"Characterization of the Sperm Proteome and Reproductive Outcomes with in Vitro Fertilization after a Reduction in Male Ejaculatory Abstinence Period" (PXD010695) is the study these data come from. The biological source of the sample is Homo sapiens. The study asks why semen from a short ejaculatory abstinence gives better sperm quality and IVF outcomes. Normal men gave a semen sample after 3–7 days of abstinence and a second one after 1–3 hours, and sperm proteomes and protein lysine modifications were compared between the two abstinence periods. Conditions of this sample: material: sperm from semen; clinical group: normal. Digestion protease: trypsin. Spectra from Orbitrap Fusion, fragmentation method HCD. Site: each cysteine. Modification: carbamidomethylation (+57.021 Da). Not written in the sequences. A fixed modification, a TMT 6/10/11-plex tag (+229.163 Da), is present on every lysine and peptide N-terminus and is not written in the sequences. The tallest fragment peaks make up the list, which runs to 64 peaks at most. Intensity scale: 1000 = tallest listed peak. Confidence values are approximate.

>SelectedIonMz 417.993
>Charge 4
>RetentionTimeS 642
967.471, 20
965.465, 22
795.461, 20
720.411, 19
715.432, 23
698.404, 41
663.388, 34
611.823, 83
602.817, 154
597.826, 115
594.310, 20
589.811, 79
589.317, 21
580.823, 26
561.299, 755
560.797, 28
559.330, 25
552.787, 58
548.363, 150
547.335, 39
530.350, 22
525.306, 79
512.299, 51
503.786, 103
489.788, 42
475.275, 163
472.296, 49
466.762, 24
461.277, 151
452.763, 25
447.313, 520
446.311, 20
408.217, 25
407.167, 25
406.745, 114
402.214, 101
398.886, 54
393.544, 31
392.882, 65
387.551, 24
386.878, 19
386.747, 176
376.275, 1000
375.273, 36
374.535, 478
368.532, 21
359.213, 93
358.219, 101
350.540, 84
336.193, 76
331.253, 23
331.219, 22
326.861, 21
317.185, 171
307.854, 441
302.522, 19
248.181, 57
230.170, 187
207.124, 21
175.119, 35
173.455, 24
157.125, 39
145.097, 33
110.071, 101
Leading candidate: ELSRPHGDTAK
P(correct): 99%
Formula: C66[13C]8H123N19[15N]2O22
Backbone bonds with an ion: 10 of 10
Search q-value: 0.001
Source protein: Gamma-glutamyl hydrolase (GGH, Q92820)
Protein positions: 22-32
Species: Homo sapiens
Precursor neutral mass: 1667.943 Da
Order taken from the database: none
Fragment ions: {"110.071": "immonium H", "230.170": "tag ion", "317.185": "b6+++", "331.219": "a1+", "336.193": "b7+++", "358.219": "b4++", "359.213": "b1+", "374.535": "b8+++", "376.275": "y1+", "406.745": "b5++", "407.167": "internal PHGD", "408.217": "b9+++", "447.313": "y2+", "466.762": "b6-NH3++", "472.296": "b2+", "475.275": "b6++", "503.786": "b7++", "530.350": "y3-H2O+", "548.363": "y3+", "552.787": "b8-NH3++", "559.330": "b3+", "561.299": "b8++", "602.817": "b9-H2O++", "611.823": "b9++", "663.388": "y4+", "698.404": "b4-NH3+", "715.432": "b4+", "720.411": "y5+", "795.461": "b5-NH3+"}